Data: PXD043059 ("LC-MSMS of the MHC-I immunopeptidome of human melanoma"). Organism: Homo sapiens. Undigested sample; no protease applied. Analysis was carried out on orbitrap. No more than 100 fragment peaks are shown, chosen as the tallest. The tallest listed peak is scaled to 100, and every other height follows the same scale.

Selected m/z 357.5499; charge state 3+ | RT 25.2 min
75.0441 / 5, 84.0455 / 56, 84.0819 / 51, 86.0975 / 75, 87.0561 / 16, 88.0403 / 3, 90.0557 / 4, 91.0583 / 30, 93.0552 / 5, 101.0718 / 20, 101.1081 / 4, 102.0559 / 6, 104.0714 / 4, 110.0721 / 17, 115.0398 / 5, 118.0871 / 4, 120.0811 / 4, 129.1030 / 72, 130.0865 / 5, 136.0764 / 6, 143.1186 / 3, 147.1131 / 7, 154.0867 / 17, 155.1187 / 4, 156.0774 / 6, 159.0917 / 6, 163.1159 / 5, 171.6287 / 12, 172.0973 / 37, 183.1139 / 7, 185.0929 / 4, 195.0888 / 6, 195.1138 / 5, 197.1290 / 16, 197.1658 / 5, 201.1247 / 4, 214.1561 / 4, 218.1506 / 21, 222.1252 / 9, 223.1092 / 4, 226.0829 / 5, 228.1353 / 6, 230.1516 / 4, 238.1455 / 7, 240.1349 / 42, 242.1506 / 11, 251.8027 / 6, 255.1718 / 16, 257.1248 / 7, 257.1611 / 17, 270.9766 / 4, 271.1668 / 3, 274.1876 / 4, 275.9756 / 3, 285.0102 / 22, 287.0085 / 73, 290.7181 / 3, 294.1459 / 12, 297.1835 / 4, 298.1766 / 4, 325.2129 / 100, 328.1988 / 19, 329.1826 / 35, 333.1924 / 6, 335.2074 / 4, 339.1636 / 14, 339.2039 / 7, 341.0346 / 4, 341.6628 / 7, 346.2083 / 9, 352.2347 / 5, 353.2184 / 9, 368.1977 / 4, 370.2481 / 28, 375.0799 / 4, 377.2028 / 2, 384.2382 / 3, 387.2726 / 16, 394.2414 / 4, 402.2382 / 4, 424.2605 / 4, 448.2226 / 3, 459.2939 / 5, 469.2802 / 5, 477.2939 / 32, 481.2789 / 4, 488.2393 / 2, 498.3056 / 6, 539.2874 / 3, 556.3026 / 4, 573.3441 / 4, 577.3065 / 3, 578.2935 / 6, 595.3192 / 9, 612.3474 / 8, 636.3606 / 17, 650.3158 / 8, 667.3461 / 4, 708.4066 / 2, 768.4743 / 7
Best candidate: KQIQNLQKA
Est. probability: 99%
Other contenders: none in contention
Modified residues: none
Elemental formula: C46H83N15O14
Calculated mass: 1069.6244 Da
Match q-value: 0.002
Protein: cAMP-dependent protein kinase type I-alpha regulatory subunit (PRKAR1A, P10644)
Species: Homo sapiens
Observed mass: 1069.628 Da
Assigned peaks: 84.0455 -> imm Q-17, 84.0819 -> imm K-17, 86.0975 -> imm L/I, 87.0561 -> imm N, 90.0557 -> y1, 101.0718 -> imm Q, 101.1081 -> a1, 120.0811 -> b2-18^2, 201.1247 -> y2-17, 218.1506 -> y2, 230.1516 -> y4^2, 240.1349 -> b2-17, 257.1611 -> b2, 328.1988 -> y3-18, 329.1826 -> y3-17, 346.2083 -> y3, 352.2347 -> b3-18, 353.2184 -> b3-17, 370.2481 -> b3, 459.2939 -> y4, 469.2802 -> internal-IQNL, 481.2789 -> b4-17, 498.3056 -> b4, 556.3026 -> y5-17, 573.3441 -> y5, 595.3192 -> b5-17, 612.3474 -> b5, 708.4066 -> b6-17